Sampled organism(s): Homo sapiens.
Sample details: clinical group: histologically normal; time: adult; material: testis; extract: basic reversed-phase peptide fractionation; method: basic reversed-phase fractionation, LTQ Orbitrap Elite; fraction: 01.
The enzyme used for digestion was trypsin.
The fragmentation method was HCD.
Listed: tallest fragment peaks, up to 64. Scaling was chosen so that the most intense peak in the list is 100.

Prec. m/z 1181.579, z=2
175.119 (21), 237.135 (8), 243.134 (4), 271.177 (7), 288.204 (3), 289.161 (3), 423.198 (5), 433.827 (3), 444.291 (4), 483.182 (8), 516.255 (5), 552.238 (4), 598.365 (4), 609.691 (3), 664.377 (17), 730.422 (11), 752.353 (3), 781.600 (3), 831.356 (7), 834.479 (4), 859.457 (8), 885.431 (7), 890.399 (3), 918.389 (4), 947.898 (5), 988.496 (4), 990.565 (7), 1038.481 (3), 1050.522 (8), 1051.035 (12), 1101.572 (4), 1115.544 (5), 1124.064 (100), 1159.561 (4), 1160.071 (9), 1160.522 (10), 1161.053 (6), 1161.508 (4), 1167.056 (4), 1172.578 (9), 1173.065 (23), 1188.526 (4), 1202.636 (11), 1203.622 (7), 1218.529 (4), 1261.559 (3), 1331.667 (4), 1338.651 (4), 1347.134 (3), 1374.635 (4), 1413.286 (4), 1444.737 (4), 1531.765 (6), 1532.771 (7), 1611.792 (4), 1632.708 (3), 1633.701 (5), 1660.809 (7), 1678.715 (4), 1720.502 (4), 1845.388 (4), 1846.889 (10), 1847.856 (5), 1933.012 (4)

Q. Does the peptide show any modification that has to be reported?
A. Nope.

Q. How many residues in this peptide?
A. The peptide is 21 residues long.

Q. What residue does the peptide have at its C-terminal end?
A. The residue is arginine (R).

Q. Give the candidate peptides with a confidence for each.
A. DFPRGEESLETLEEQSAGVIR
Confidence in the match: very strong, 99%

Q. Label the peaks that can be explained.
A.
y1 175.119
int LE 243.134
y2-NH3 271.177
y2 288.204
y4 444.291
b4 516.255
y7 730.422
b13 2+ 752.353
b7 831.356
y8 859.457
a8 890.399
b8 918.389
y9 988.496
y19 2+ 1050.522
y10 1101.572
y20-NH3 2+ 1115.544
y20 2+ 1124.064
b10 1160.522
prec-H2O 2+ 1172.578
prec-NH3 2+ 1173.065
y11 1202.636
b11 1261.559
y12 1331.667
b12 1374.635
y13 1444.737
y14 1531.765
y14 iso1 1532.771
b14 1632.708
b14 iso1 1633.701
y15 1660.809
y17 1846.889
b16 1847.856

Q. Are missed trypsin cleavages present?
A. The chain stayed uncut after R4, which makes 1.

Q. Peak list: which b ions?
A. b4, b7, b8, b10, b11, b12, b13, b14 and b16.

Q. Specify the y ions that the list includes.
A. y1, y2, y4, y7, y8, y9, y10, y11, y12, y13, y14, y15, y17, y19 and y20.

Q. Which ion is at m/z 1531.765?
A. The ion at m/z 1531.765 is y14, corresponding to the last 14 residues (SLETLEEQSAGVIR), charge 1+.